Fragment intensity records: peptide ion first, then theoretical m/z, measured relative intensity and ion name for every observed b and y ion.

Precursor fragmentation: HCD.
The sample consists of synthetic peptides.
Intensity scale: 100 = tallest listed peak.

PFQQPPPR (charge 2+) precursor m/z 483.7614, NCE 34
175.119 53 y(1)
245.128 28 b(2)
272.172 16 y(2)
369.224 21 y(3)
373.187 31 b(3)
466.277 100 y(4)
501.246 14 b(4)
594.336 22 y(5)
722.394 61 y(6)
869.463 38 y(7)

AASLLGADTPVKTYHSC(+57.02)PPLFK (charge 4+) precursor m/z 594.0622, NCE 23
143.081 14 b(2)
147.113 3 y(1)
230.114 11 b(3)
343.198 8 b(4)
456.282 10 b(5)
513.303 2 b(6)
558.961 5 y(14)³⁺
597.303 2 y(15)³⁺
601.371 2 y(5)
620.982 8 y(16)³⁺
639.989 100 y(17)³⁺
677.684 73 y(18)³⁺
699.367 2 b(8)
715.378 22 y(19)³⁺
744.389 66 y(20)³⁺
761.401 4 y(6)
768.068 6 y(21)³⁺
787.413 7 y(13)²⁺
837.937 2 y(14)²⁺
848.433 2 y(7)
895.451 3 y(15)²⁺
930.969 2 y(16)²⁺
959.480 6 y(17)²⁺
1016.022 2 y(18)²⁺

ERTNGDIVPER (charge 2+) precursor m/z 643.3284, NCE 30
175.119 91 y(1)
286.151 8 b(2)
401.214 41 y(3)
578.807 89 y(10)²⁺
613.367 55 y(5)
673.290 100 b(6)
885.442 44 b(8)
1000.506 13 y(9)
1111.538 43 b(10)

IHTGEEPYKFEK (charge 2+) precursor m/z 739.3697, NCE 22
251.150 91 b(2)
276.155 8 y(2)
352.198 17 b(3)
423.224 10 y(3)
538.262 7 b(5)
601.796 5 b(10)²⁺
614.298 13 y(10)²⁺
666.317 27 b(11)²⁺
667.305 18 b(6)
682.828 64 y(11)²⁺
811.435 14 y(6)
927.421 4 b(8)
940.477 7 y(7)
1055.516 11 b(9)
1126.542 23 y(9)
1227.589 100 y(10)

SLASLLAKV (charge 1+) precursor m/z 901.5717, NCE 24
246.181 10 y(2)
272.160 3 b(3)
317.218 21 y(3)
359.193 8 b(4)
430.302 30 y(4)
472.277 35 b(5)
543.386 6 y(5)
585.361 76 b(6)
630.419 15 y(6)
656.398 100 b(7)
701.456 11 y(7)
784.493 52 b(8)

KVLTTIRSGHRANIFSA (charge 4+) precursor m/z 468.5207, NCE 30
177.087 64 y(2)
228.171 7 b(2)
324.155 2 y(3)
440.933 3 b(12)³⁺
477.260 3 y(13)³⁺
478.948 28 b(13)³⁺
516.642 100 b(14)³⁺
565.665 51 b(15)³⁺
581.660 6 y(16)³⁺
594.676 31 b(16)³⁺
717.918 6 b(13)²⁺
774.460 15 b(14)²⁺
778.421 11 y(7)
847.994 3 b(15)²⁺

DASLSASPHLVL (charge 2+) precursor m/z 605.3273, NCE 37
132.102 16 y(1)
187.071 100 b(2)
231.170 4 y(2)
274.103 83 b(3)
344.254 1 y(3)
387.187 4 b(4)
474.219 3 b(5)
481.313 23 y(4)
578.366 49 y(5)
665.398 14 y(6)
736.435 7 y(7)
823.467 36 y(8)
866.400 2 b(9)
936.551 7 y(9)
979.484 1 b(10)
1023.583 6 y(10)

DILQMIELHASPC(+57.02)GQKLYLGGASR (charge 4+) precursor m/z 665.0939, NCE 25
175.119 1 y(1)
229.118 81 b(2)
333.188 1 y(3)
342.202 21 b(3)
390.210 1 y(4)
418.735 1 y(8)²⁺
447.231 6 y(5)
469.578 4 y(13)³⁺
470.261 9 b(4)
482.782 1 y(9)²⁺
547.289 1 b(9)²⁺
560.315 4 y(6)
567.955 4 y(16)³⁺
582.808 1 b(10)²⁺
601.301 5 b(5)
605.649 7 y(17)³⁺
626.324 1 b(11)²⁺
648.663 12 y(18)³⁺
655.338 1 y(12)²⁺
686.358 30 y(19)³⁺
703.864 11 y(13)²⁺
714.385 1 b(6)
723.378 5 y(7)
730.038 79 y(20)³⁺
747.380 7 y(14)²⁺
772.724 69 y(21)³⁺
782.899 7 y(15)²⁺
799.408 8 b(22)³⁺
810.419 100 y(22)³⁺
836.462 3 y(8)
843.428 1 b(7)
851.428 8 y(16)²⁺
907.970 3 y(17)²⁺
972.491 3 y(18)²⁺
1029.033 3 y(19)²⁺
1094.554 3 y(20)²⁺

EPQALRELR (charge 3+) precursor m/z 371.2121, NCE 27
175.119 7 y(1)
227.103 1 b(2)
287.177 10 y(4)²⁺
288.203 15 y(2)
343.719 26 y(5)²⁺
379.238 100 y(6)²⁺
417.246 5 y(3)
443.267 37 y(7)²⁺
491.793 4 y(8)²⁺
695.383 1 b(6)

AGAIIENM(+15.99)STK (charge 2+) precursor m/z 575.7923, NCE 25
129.066 4 b(2)
147.113 2 y(1)
200.103 29 b(3)
248.160 2 y(2)
313.187 43 b(4)
335.193 3 y(3)
363.160 1 y(6)²⁺
419.702 6 y(7)²⁺
426.271 11 b(5)
476.244 14 y(8)²⁺
482.228 2 y(4)
511.763 5 y(9)²⁺
540.274 2 y(10)²⁺
555.314 3 b(6)
596.271 16 y(5)
669.357 1 b(7)
725.313 60 y(6)
816.392 1 b(8)
838.398 100 y(7)
903.424 1 b(9)
951.482 12 y(8)
1004.472 1 b(10)
1022.519 2 y(9)
1079.540 1 y(10)

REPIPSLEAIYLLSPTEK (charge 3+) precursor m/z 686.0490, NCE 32
147.113 6 y(1)
276.155 11 y(2)
286.151 3 b(2)
297.174 2 b(5)²⁺
340.690 3 b(6)²⁺
377.203 9 y(3)
394.232 1 y(7)²⁺
397.232 10 b(7)²⁺
461.753 59 b(8)²⁺
474.256 93 y(4)
475.763 1 y(8)²⁺
496.288 55 b(4)
497.272 76 b(9)²⁺
553.814 27 b(10)²⁺
561.288 100 y(5)
593.341 1 b(5)
635.346 12 b(11)²⁺
674.372 75 y(6)
680.373 30 b(6)
691.888 3 b(12)²⁺
787.456 52 y(7)
791.946 1 b(14)²⁺
793.457 28 b(7)
922.499 37 b(8)
950.519 75 y(8)
993.536 93 b(9)
1063.603 14 y(9)
1106.620 46 b(10)
1134.641 7 y(10)
1263.683 3 y(11)
1269.684 16 b(11)
1382.768 5 b(12)

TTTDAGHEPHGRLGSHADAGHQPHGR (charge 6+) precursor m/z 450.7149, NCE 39
175.119 5 y(1)
185.103 3 y(3)²⁺
203.103 9 b(2)
232.140 18 y(2)
233.630 13 y(4)²⁺
349.169 2 y(10)³⁺
366.188 3 y(6)²⁺
369.199 15 y(3)
394.699 2 y(7)²⁺
430.218 6 y(8)²⁺
466.252 100 y(4)
487.731 4 y(9)²⁺
523.250 3 y(10)²⁺
594.311 13 y(5)
629.646 7 y(18)³⁺
731.370 3 y(6)
788.391 5 y(7)
826.909 3 y(16)²⁺
859.428 5 y(8)
895.439 2 y(17)²⁺
943.965 2 y(18)²⁺
974.455 3 y(9)
1045.492 2 y(10)

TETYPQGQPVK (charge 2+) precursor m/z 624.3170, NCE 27
147.113 3 y(1)
231.098 35 b(2)
246.181 1 y(2)
332.145 24 b(3)
343.234 11 y(3)
377.216 20 y(7)²⁺
458.748 5 y(8)²⁺
471.293 1 y(4)
495.209 3 b(4)
509.272 1 y(9)²⁺
528.314 6 y(5)
573.793 1 y(10)²⁺
592.261 1 b(5)
656.373 3 y(6)
720.320 1 b(6)
753.425 100 y(7)
777.341 1 b(7)
905.400 2 b(8)
916.489 16 y(8)
1017.536 35 y(9)
1101.521 1 b(10)
1146.579 1 y(10)